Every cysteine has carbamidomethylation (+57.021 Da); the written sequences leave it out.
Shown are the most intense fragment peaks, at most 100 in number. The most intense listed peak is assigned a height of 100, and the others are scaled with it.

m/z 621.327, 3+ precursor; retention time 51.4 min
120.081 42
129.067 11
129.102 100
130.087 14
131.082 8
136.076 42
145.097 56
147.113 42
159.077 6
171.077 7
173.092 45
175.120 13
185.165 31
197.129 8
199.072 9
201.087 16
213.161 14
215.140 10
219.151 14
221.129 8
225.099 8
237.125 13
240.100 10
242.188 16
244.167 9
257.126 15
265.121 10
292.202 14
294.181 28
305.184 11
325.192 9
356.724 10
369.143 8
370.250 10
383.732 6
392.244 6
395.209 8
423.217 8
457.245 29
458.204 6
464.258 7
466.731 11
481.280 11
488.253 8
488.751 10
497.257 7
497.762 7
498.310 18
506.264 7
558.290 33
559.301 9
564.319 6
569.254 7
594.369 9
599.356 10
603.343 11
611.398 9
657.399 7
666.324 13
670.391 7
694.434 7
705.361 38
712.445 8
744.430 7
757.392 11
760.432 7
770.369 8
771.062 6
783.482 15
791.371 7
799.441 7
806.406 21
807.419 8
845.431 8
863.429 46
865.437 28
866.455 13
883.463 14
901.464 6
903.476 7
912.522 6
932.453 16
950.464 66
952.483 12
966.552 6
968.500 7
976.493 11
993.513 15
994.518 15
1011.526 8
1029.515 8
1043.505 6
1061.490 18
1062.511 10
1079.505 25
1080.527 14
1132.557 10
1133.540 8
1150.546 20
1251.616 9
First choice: LKQQITAESGTFTYFK (0.99)
Modified residues: none | Molecular formula: C86H132N20O26 | Explained intensity: 62% | Bonds covered: 14 of 15 | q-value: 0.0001 | Species: Dicentrarchus labrax | Measured neutral mass: 1860.959 Da | Stretches of unproven order: L1-K2
Interpreted peaks: y1-H2O = 129.10, y8 = 950.46, internal-TA-CO = 145.10, y7 = 863.43, internal-TA = 173.09, y1 = 147.11, Y immonium = 136.08, F immonium = 120.08, y5 = 705.36, y4 = 558.29, y3 = 457.25, y2 = 294.18, y9 = 1079.51, y6 = 806.41, y10 = 1150.55, y9-H2O = 1061.49, b4 = 498.31, internal-AE = 201.09, y8-H2O = 932.45, b2 = 242.19, internal-QQ = 257.13, b7 = 783.48, y1-NH3 = 130.09, internal-TY-CO = 237.13, y8-H2O++ = 466.73, b4-NH3 = 481.28, b3 = 370.25, internal-TY = 265.12, internal-IT = 215.14, b6++ = 356.72, b5-NH3 = 594.37, b5 = 611.40, internal-IT-H2O = 197.13, y7-H2O++ = 423.22, y7-H2O = 845.43, b6 = 712.45, internal-GT-CO = 131.08, b6-H2O = 694.43, b7-NH3++ = 383.73, b7++ = 392.24, b8 = 912.52, internal-GT = 159.08

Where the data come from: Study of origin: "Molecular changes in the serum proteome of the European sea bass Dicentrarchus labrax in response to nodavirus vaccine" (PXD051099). Taxon: Dicentrarchus labrax. Conditions of this sample: material: blood serum. Proteolysis: trypsin. Analysis was carried out on Orbitrap Exploris 480.